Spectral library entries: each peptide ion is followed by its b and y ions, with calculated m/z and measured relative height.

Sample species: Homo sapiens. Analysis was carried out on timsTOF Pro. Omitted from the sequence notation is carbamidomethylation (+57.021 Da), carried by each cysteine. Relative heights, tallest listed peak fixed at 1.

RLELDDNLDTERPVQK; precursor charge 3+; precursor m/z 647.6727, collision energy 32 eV
270.192 (0.139) = b2
378.722 (0.190) = y6²⁺
399.235 (0.190) = b3
429.246 (0.184) = y7²⁺
471.293 (0.272) = y4
486.759 (0.329) = y8²⁺
512.319 (0.184) = b4
543.301 (0.260) = y9²⁺
593.291 (0.152) = b10²⁺
600.323 (0.481) = y10²⁺
627.346 (0.354) = b5
627.394 (0.076) = y5
657.836 (0.354) = y11²⁺
715.350 (0.285) = y12²⁺
735.863 (0.247) = b12²⁺
742.373 (1.000) = b6
756.436 (0.158) = y6
833.923 (0.177) = b14²⁺
856.416 (0.449) = b7
857.484 (0.146) = y7
897.953 (0.082) = b15²⁺
972.511 (0.354) = y8
1084.527 (0.070) = b9
1185.575 (0.076) = b10
1314.617 (0.171) = b11

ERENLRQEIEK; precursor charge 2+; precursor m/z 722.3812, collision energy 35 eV
415.194 (0.452) = b3
518.282 (1.000) = y4
529.237 (0.968) = b4
642.321 (0.693) = b5
1029.569 (0.194) = y8
1158.611 (0.516) = y9

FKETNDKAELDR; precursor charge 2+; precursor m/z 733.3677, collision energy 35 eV
276.171 (0.712) = b2
403.230 (1.000) = y3
405.213 (0.586) = b3
506.261 (0.391) = b4
532.273 (0.241) = y4
603.310 (0.621) = y5
620.304 (0.586) = b5
731.405 (0.598) = y6
735.331 (0.644) = b6
846.432 (0.494) = y7
960.474 (0.264) = y8
1061.522 (0.276) = y9
1176.589 (0.632) = b10
1190.565 (0.299) = y10
1291.616 (0.126) = b11